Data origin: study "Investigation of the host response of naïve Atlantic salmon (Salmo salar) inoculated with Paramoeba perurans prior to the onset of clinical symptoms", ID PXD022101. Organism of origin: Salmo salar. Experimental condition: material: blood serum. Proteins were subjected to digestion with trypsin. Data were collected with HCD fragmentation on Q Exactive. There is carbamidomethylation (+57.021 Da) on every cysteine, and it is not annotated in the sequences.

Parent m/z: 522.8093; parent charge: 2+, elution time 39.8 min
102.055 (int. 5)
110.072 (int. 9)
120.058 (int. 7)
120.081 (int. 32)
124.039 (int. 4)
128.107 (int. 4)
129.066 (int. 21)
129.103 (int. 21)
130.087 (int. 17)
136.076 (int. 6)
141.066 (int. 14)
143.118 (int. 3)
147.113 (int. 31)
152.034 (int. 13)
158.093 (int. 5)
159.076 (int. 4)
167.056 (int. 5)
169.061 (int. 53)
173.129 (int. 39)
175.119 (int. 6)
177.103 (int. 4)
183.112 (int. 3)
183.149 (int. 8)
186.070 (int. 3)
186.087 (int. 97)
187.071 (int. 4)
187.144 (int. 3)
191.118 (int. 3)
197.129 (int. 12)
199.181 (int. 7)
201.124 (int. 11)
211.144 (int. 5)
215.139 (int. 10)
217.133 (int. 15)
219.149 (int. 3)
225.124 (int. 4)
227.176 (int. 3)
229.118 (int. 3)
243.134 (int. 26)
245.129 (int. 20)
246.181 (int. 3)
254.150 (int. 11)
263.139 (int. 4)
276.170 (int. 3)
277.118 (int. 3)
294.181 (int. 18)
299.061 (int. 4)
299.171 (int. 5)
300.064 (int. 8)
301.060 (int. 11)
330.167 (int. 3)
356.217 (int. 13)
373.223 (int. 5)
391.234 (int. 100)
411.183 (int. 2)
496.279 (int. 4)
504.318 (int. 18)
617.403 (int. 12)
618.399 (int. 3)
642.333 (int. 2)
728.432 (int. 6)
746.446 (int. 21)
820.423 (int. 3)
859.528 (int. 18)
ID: GQIEIIPFK
Est. probability: 50%
Other contenders: GQIEILPFK - 50%
The I/L forms fit the peaks equally well.
Observed mass: 1043.604 Da
Fragment annotation for the leading candidate: 102.055: immonium E, 120.081: immonium F, 129.103: y1-H2O, 130.087: y1-NH3, 147.113: y1, 158.093: a2, 169.061: b2-NH3, 183.149: IP-CO internal, 186.087: b2, 199.181: II-CO internal, 211.144: IP internal, 215.139: IE-CO internal, 217.133: PF-CO internal, 225.124: IE-H2O internal, 227.176: II internal, 243.134: IE internal, 245.129: PF internal, 276.170: y2-H2O, 294.181: y2, 299.171: b3, 356.217: IEI internal, 373.223: y3-H2O, 391.234: y3, 411.183: b4-NH3, 504.318: y4, 617.403: y5, 728.432: y6-H2O, 746.446: y6, 859.528: y7